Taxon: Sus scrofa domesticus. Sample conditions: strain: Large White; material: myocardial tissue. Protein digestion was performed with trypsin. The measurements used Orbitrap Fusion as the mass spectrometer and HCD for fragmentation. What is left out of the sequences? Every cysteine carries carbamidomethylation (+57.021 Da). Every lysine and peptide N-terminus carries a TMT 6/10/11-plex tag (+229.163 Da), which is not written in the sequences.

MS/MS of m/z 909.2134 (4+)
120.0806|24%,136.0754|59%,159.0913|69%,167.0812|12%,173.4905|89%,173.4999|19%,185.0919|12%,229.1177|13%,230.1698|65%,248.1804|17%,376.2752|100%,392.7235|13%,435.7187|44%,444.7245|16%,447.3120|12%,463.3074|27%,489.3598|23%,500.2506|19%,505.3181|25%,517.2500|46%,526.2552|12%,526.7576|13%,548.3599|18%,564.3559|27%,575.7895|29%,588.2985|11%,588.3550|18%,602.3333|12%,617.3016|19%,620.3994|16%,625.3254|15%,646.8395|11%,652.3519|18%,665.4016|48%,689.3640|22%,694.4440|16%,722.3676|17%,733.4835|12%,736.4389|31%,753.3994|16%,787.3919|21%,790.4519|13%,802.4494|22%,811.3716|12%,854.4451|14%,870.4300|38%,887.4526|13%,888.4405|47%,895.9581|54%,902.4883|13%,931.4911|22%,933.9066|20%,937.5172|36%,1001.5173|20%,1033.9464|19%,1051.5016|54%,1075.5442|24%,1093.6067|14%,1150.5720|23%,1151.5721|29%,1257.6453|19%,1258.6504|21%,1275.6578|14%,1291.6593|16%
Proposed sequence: EAATSLESGLSWPSPTPPFSAPSQDQATTSK (prob. 0.90)
Elemental formula: C154[13C]8H251N37[15N]2O55
Calculated mass: 3632.8252 Da
Mass error: -0.2 ppm
Bonds covered: 13 of 30
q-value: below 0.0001
Peak annotations:
120.0806 → imm(F)
159.0913 → imm(W)
230.1698 → cleaved tag
376.2752 → y1+
463.3074 → y2+
500.2506 → int PPFSA
564.3559 → y3+
602.3333 → b4+
665.4016 → y4+
689.3640 → b5+
736.4389 → y5+
802.4494 → b6+
887.4526 → y15-NH3++
895.9581 → y15++
931.4911 → b7+
1075.5442 → b9+
1257.6453 → b11-H2O+
1275.6578 → b11+
1291.6593 → y10+
Likely co-fragmented peptide: WGDAGATYVVESTGVFTTM(+15.99)EK, 3+, precursor 908.46. Ions: y2+ 505.3181, b3+ 588.2985, y3+ 652.3519, y4+ 753.3994, b6+ 787.3919, y5+ 854.4451, b7+ 888.4405, y6+ 1001.5173, b8+ 1051.5016, b9+ 1150.5720, y9+ 1258.6504